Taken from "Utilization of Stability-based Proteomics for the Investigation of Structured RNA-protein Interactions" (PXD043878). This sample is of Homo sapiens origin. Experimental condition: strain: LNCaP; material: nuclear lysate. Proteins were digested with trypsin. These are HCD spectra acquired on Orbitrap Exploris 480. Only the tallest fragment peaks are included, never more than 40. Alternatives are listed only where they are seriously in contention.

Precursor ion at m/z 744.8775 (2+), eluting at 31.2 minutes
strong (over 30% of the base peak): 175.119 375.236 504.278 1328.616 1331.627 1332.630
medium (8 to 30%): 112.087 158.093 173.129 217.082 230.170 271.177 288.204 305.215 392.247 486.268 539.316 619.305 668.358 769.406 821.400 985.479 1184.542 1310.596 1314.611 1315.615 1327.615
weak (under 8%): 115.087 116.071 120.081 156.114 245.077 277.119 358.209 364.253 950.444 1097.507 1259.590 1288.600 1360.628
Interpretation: [TMTpro]-SFETTDESLR
Match confidence: 99%
Molecular formula: C57[13C]7H102N14[15N]2O24
Matched intensity: 61%
Cleavages seen: 9 of 9
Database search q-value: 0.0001
Peaks accounted for:
- imm R-NH3, 112.087
- imm F, 120.081
- y1-NH3, 158.093
- y1, 175.119
- TD internal, 217.082
- DE internal, 245.077
- y2-NH3, 271.177
- FE internal, 277.119
- y2, 288.204
- cleaved tag, 305.215
- y3-NH3, 358.209
- a1, 364.253
- y3, 375.236
- b1, 392.247
- y4-H2O, 486.268
- y4, 504.278
- b2, 539.316
- y5, 619.305
- b3, 668.358
- b4, 769.406
- y7, 821.400
- y8, 950.444
- b6, 985.479
- y9, 1097.507